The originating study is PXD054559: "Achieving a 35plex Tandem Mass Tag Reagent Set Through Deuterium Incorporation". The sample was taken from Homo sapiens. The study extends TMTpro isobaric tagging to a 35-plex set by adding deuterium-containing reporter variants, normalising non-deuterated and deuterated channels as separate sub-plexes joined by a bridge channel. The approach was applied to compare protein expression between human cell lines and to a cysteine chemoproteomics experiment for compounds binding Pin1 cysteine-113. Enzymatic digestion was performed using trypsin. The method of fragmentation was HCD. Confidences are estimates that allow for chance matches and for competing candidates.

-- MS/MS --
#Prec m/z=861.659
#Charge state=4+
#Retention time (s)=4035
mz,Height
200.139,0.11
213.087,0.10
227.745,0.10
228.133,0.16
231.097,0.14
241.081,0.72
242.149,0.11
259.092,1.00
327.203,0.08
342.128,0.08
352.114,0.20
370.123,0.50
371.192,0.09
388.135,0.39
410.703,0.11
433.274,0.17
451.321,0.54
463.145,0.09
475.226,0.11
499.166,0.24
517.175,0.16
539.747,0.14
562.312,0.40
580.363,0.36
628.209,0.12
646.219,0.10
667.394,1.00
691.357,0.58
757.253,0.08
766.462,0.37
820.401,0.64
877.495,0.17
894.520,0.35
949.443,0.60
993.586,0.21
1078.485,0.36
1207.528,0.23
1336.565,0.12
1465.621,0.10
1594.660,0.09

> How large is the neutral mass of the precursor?
That works out to 3442.607 Da: (m/z − 1.00728) × 4.

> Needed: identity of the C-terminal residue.
The residue is lysine (K).

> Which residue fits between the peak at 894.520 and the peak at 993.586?
The residue mass of valine (V) is 99.068, which matches the gap of 99.066.

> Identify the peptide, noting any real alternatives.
{"[TMTpro]-GAEEEEEEEEEEEEELQVVQVSEK[TMTpro]": "99%"}

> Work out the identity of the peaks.
internal-EE 259.092; y3 667.394; internal-EE-H2O 241.081; b5 820.401; b6 949.443; b4 691.357; y1 451.321; internal-EEE-H2O 370.123; b3 562.312; internal-EEE 388.135; y4 766.462; b7 1078.485; y2 580.363; y5 894.520; b8 1207.528; y6 993.586; y5-NH3 877.495; b2 433.274; internal-QV 228.133; internal-EEEE 517.175; internal-EE-CO 231.097; b9 1336.565; internal-QV-CO 200.139; internal-LQ 242.149; b10 1465.621; b11 1594.660; internal-ELQ 371.192; internal-QVV 327.203